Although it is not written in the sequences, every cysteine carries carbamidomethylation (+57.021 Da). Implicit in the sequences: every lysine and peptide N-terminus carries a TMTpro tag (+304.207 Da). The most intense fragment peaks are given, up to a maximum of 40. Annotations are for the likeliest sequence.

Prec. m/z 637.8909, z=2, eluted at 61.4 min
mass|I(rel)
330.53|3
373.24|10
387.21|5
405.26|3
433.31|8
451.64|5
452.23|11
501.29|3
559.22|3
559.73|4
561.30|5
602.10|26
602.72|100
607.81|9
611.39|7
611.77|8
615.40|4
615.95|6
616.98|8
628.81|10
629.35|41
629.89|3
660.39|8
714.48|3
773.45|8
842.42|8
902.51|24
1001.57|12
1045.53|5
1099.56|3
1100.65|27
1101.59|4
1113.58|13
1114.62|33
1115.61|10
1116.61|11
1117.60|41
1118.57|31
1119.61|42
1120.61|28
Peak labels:
373.24 → y3 +VVR
615.40 → y5 +LE
714.48 → y6 +V
842.42 → y7 +Q
433.31 → b1 +Q
561.30 → b2 +Q
660.39 → b3 +V
773.45 → b4 +L
902.51 → b5 +E
1001.57 → b6 +V
1100.65 → b7 +V
405.26 → a1
629.35 → p-H2O^2
1101.59 → b7 M+1
Best match: QQVLEVVR (0.99)
Molecular formula: C50[13C]7H100N14[15N]2O16
Error: -0.5 ppm
Cleavages seen: 7 of 7
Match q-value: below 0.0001
Protein: Chaperone protein ClpB (clpB, A0A291QCB4)
Position in protein: 743-750
Observed mass: 1273.767 Da
Order not fixed by the main ion series: none

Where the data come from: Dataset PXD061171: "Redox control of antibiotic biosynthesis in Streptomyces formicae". The biological material was derived from Streptomyces formicae. The sample: material: whole-cell biomass; medium: SFM agar; time: 5 days growth. Peptides were generated by digestion with trypsin. The instrument was Orbitrap Eclipse, and the fragmentation method was CID. The fragment scans are low resolution (about ±0.5 m/z).